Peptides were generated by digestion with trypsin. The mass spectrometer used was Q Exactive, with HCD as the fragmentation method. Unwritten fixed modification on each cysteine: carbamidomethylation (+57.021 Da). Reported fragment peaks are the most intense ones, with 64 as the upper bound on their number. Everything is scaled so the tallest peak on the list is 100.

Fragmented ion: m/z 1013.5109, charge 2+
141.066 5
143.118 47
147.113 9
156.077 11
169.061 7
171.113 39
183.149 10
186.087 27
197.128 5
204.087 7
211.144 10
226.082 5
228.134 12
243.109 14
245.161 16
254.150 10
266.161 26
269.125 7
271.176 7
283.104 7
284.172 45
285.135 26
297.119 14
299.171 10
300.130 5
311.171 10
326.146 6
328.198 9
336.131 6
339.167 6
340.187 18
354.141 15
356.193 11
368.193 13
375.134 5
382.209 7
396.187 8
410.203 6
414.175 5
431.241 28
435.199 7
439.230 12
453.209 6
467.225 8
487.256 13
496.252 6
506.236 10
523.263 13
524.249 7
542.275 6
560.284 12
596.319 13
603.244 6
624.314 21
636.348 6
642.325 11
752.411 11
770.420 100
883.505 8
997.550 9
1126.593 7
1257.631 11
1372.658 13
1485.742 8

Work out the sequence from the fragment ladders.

The precursor's neutral mass is 2025.007 Da, given m/z 1013.5109 and charge 2+.

y ions, from the C-terminus, starting at water plus a proton (19.018):
y1 147.113: +128.095 = K
y2 284.172: +137.059 = H
y3 431.241: +147.069 = F
y4 560.284: +129.043 = E
y6 770.420: +210.136 = possibly L/I + P (order not shown)
y7 883.505: +113.085 = L/I
y8 997.550: +114.045 = N
y9 1126.593: +129.043 = E
y10 1257.631: +131.038 = M
y11 1372.658: +115.027 = D
y12 1485.742: +113.084 = L/I
The whole peptide (MH+) lies 540.27 above the last y ion, matching residues left unassigned

The b series is read from the N-terminus and starts from a proton (1.007):
b2 171.113: +170.106 = possibly A + V, or G + L/I (order not shown)
b3 228.134: +57.021 = G
b4 356.193: +128.059 = Q

Across the two ladders, b 356.193 to the complement of y 1485.742: 185.09 = possibly A + N, or G + Q (order not shown)

What the steps support is <gap 170.106>GQ<gap 185.09>LDMENL<gap 210.136>EFHK; they leave the rest open. Each L may be isoleucine.

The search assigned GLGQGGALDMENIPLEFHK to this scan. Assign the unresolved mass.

Gap 170.106 -> GL (170.106)
Gap 185.09 -> GGA (185.080)
Gap 210.136 -> PL (210.137)
The whole peptide comes to 2024.999 Da, against 2025.007 measured.

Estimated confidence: 0.99
Assignments:
770.420 → y6
143.118 → a2
284.172 → y2
171.113 → b2
431.241 → y3
186.087 → int GQ
285.135 → int FH
266.161 → y2-H2O
624.314 → int PLEFH
340.187 → int PLE
243.109 → int GQG
1372.658 → y11
487.256 → int PLEF
523.263 → b7-H2O
560.284 → y4
228.134 → b3
1257.631 → y10
356.193 → b4
752.411 → y6-H2O
211.144 → int IP
183.149 → int IP-CO
299.171 → int LGQ
997.550 → y8
328.198 → a4
147.113 → y1
396.187 → b5-NH3
1485.742 → y12
883.505 → y7
524.249 → b7-NH3
1126.593 → y9
339.167 → b4-NH3
542.275 → y4-H2O
636.348 → b8-H2O
453.209 → b6-NH3
375.134 → int MEN
300.130 → int GQGG
414.175 → int EFH